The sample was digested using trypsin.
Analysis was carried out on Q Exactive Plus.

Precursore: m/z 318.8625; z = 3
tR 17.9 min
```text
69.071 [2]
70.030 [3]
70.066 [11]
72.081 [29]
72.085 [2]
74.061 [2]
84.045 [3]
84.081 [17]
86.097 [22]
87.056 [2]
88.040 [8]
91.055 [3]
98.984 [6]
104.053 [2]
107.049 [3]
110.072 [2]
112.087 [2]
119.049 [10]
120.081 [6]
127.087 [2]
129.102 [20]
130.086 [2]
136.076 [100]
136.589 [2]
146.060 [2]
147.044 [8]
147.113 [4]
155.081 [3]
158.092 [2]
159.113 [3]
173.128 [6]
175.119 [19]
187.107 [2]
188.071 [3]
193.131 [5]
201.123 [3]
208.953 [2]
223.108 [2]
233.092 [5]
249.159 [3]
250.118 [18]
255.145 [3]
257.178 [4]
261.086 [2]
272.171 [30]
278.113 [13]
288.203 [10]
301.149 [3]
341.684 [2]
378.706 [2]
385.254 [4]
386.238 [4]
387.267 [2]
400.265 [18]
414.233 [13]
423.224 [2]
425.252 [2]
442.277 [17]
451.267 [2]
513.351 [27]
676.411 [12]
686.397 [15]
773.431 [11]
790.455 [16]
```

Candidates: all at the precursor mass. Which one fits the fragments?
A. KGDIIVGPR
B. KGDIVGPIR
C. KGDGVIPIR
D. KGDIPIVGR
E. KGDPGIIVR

Candidate B.

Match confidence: 99%
Explained peaks: y1 175.119 | y2 288.203 | y3 385.254 | y3^2 193.131 | y4 442.277 | b3 301.149 | b4 414.233 | y1-NH3 158.092 | y4-NH3 425.252 | a4 386.238 | immonium P 70.066 | immonium V 72.081 | immonium K-NH3 84.081 | immonium L/I 86.097 | immonium D 88.040 | immonium R-NH3 112.087